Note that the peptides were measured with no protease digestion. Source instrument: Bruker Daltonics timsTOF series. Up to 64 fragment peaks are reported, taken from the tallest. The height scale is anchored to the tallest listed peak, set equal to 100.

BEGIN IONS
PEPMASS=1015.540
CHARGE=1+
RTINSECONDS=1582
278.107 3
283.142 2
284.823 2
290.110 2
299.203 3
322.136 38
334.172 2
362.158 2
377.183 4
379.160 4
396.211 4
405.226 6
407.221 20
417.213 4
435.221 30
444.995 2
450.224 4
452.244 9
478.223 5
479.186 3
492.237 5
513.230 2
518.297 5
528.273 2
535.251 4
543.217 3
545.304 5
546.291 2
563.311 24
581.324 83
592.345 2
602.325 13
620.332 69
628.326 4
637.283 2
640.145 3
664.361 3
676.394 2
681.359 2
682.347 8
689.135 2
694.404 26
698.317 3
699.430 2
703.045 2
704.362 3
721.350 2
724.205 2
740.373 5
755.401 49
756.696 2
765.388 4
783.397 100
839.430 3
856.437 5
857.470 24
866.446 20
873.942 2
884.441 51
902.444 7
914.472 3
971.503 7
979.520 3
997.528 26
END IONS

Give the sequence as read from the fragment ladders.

Neutral precursor mass: 1014.533 Da, from m/z 1015.540 at charge 1+.

y series | from C-terminus | start H2O + H+ (19.018):
y? 396.211: +377.193 = a gap that this step does not resolve
y? 581.324: +185.113 = maybe G + K; order not shown
y? 694.404: +113.080 = L/I
y? 857.470: +163.066 = Y
MH+ exceeds the last y ion by 158.07, corresponding to maybe A + S, or G + T; order not shown

b ladder, read from the N-terminal end, beginning with a proton (1.007):
b? 322.136: +321.129 = a gap that this step does not resolve
b? 435.221: +113.085 = L/I
b? 563.311: +128.090 = K
b? 620.332: +57.021 = G
b? 783.397: +163.065 = Y
b? 884.441: +101.044 = T
Gap from the last b ion to MH+ - H2O: 113.09 = L/I

Partial sequence: <158.07>YLKGYTL. Each L may be isoleucine.

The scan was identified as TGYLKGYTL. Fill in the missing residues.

158.07 Da is TG, whose residues add up to 158.069.
Whole peptide: calculated 1014.539 Da, measured 1014.533.

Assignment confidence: 0.99
What each peak is: 299.203 is internal LKG, 322.136 is b3, 334.172 is internal GYL, 396.211 is y3, 407.221 is a4, 417.213 is b4-H2O, 435.221 is b4, 450.224 is internal KGYT, 545.304 is b5-H2O, 546.291 is b5-NH3, 563.311 is b5, 581.324 is y5, 592.345 is a6, 602.325 is b6-H2O, 620.332 is b6, 676.394 is y6-H2O, 694.404 is y6, 755.401 is a7, 765.388 is b7-H2O, 783.397 is b7, 856.437 is a8, 857.470 is y7, 884.441 is b8, 997.528 is precursor-H2O